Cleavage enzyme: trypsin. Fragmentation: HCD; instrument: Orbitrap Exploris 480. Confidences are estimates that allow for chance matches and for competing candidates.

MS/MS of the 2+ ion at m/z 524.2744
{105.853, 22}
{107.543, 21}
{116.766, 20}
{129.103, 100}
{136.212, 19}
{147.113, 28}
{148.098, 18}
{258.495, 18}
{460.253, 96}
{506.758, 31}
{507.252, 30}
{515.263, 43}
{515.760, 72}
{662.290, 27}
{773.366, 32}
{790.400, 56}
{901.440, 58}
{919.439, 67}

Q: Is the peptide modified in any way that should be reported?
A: No, none.

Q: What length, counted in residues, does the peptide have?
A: Peptide length = 8 residues.

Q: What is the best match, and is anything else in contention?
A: KEKEEEQK
Probability: 0.99
Other contenders: none

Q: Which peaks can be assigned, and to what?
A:
ion	m/z
y1-H2O	129.103
p-NH3^2+	515.760
y7	919.439
b7	901.440
y6	790.400
p-H2O^2+	515.263
b6	773.366
y1	147.113
y5	662.290

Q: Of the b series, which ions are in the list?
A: b6 and b7.